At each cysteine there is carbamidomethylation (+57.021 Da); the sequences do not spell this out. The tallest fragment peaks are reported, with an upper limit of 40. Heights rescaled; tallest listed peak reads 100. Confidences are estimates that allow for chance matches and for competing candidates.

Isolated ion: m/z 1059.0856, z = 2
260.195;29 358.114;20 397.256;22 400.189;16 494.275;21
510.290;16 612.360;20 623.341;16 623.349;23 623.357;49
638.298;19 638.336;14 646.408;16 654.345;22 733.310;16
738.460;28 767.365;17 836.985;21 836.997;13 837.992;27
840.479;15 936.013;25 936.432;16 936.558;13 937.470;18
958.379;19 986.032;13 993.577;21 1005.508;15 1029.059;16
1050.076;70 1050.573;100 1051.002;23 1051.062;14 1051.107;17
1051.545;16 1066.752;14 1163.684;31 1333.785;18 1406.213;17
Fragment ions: 1050.57 = prec-NH3++, 1050.08 = prec-H2O++, 1163.68 = y11, 260.20 = y2, 936.01 = y18-NH3++, 623.35 = y5, 397.26 = y3, 836.99 = y16++, 993.58 = y9, 1333.79 = y13, 937.47 = b9-NH3, 767.37 = b7-NH3, 510.29 = int(PLEVA), 936.56 = y8, 986.03 = b19++
Candidate: QTQSPLEVAGIGSILPEHIK 90%
Mods: none
Calculated monoisotopic mass: 2116.1528 Da
Matched intensity: 48%
Backbone bonds with an ion: 9 of 19
Neutral mass: 2116.157 Da

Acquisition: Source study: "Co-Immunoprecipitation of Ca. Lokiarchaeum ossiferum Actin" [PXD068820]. The sample material stems from Candidatus Lokiarchaeum ossiferum. Mild formaldehyde crosslinking, detergent lysis, anti-Lokiactin or IgG magnetic-bead IP; on-bead LysC/trypsin digestion, C18 StageTips; nanoLC (Aurora C18, 60 min gradient) on timsTOF HT in DDA-PASEF mode; FragPipe label-free quantification. Recorded for this sample: material: formaldehyde-crosslinked cell lysate; treatment: anti-Lokiactin antibody pull-down; extract: immunoprecipitation, on-bead digest. The protein sample was treated with trypsin for digestion. The spectra were recorded on timsTOF HT.